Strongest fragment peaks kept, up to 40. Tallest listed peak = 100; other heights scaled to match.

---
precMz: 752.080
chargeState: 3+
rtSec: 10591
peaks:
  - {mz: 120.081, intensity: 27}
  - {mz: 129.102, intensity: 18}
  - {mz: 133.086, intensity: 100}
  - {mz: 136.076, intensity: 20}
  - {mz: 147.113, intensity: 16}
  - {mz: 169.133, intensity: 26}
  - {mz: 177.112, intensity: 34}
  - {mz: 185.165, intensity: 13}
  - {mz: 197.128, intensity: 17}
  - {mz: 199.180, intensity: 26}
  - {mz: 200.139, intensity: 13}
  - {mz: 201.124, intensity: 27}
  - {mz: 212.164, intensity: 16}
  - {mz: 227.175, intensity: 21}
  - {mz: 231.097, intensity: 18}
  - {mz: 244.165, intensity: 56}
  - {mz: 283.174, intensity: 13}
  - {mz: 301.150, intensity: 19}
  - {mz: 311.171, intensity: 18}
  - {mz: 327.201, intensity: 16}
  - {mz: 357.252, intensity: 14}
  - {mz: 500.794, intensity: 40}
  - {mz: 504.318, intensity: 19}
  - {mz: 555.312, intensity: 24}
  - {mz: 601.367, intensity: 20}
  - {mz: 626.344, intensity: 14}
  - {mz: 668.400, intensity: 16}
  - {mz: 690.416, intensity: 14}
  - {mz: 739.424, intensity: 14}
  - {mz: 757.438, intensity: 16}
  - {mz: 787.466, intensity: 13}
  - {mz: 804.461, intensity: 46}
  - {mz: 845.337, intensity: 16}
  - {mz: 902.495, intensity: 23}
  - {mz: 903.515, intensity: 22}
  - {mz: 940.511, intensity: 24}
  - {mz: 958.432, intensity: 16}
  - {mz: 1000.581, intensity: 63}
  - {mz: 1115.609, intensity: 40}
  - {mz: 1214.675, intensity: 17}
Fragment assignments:
147.113 → y1
244.165 → y2
357.252 → y3
504.318 → y4
690.416 → y6
804.461 → y7
1000.581 → y9
500.794 → y9 2+
1115.609 → y10
1214.675 → y11
227.175 → b2
555.312 → b5
668.400 → b6
940.511 → b10
129.102 → y1-H2O
199.180 → a2
169.133 → internal PV-CO
197.128 → internal PV
301.150 → internal VNS
311.171 → internal PVN
120.081 → immonium F
Peptide call: LLEAQIASGGVVDPVNSVFLPK with an M+1 precursor - 90%
Chemical formula: C103H169N25O31; Intensity explained: 57%; Cleavages seen: 13 of 21

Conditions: The sample was obtained from Homo sapiens. Conditions of this sample: run type: fraction series; strain: HEK293; material: cells; dose: 250 µg peptide; fraction: 02. Protease for the digest: trypsin. Fragmentation technique: HCD.